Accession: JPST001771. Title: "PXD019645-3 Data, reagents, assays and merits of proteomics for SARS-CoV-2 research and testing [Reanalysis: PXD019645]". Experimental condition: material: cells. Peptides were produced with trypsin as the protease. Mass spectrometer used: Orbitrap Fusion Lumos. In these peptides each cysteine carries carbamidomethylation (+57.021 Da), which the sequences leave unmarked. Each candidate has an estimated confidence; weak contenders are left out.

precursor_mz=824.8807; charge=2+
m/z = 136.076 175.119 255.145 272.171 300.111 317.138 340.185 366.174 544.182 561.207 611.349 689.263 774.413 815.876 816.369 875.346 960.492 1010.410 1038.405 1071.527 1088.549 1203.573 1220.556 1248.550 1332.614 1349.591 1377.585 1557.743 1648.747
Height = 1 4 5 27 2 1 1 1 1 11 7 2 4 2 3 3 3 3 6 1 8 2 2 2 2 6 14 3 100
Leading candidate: CREDQWYPLEPR
How sure: very strong, 99%
Other candidates: none found
Modifications: only the fixed ones; Precursor error: +0.3 ppm; Bond coverage: 9 of 11; Precursor neutral mass: 1647.747 Da; Order taken from the database: C1-R2, P8-L9
Assignments: y1 at 175.12; y2 at 272.17; y5 at 611.35; y6 at 774.41; y7 at 960.49; y8 at 1088.55; y9 at 1203.57; y10 at 1332.61; b2 at 317.14; b4 at 561.21; b5 at 689.26; b6 at 875.35; b7 at 1038.41; b9 at 1248.55; b10 at 1377.59; y2-17 at 255.15; y8-17 at 1071.53; b2-17 at 300.11; b4-17 at 544.18; a7 at 1010.41; a9 at 1220.56; a10 at 1349.59; precursor-18^2+ at 815.88; precursor-17^2+ at 816.37; precursor at 1648.75; int PLE at 340.19; imm. Y at 136.08